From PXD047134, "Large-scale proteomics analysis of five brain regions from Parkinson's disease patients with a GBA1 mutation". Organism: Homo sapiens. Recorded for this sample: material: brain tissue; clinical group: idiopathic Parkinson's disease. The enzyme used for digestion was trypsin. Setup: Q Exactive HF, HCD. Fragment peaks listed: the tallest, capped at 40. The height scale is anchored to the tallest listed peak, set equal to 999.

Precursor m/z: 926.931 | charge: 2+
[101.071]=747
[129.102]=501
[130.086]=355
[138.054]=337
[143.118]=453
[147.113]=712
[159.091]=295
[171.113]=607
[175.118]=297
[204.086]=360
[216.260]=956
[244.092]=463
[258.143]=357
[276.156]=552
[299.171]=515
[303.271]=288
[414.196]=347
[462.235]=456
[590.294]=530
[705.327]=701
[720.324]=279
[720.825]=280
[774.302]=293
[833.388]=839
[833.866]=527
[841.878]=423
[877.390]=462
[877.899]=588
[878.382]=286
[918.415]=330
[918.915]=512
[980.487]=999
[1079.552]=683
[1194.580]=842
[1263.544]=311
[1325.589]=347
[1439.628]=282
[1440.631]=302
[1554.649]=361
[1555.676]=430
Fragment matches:
y(1): 147.113
y(2): 276.156
y(3): 462.235
y(4): 590.294
y(5): 705.327
y(7): 980.487
y(8): 1079.552
y(9): 1194.580
y(13)(2+): 841.878
y(14)(2+): 877.390
b(2): 171.113
b(3): 299.171
b(4): 414.196
b(7): 774.302
y(1)-H2O: 129.102
y(1)-NH3: 130.086
y(2)-H2O: 258.143
a(2): 143.118
prec-NH3(2+): 918.415
internal QD: 244.092
Q immonium: 101.071
W immonium: 159.091
y(14)(2+) 13C: 877.899
prec-NH3(2+) 13C: 918.915
Candidates:
- VAQDNMDVFKDQWEK 99%
Mods: none; Calculated monoisotopic mass: 1851.8461 Da; Matched intensity: 66%; Cleavages seen: 12 of 14; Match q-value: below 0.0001; Source protein: Catenin alpha-2 (CTNNA2, P26232); Protein positions: 477-491; Protein's organism: Homo sapiens; Residues whose order the peaks leave open: N5-M6, F9-K10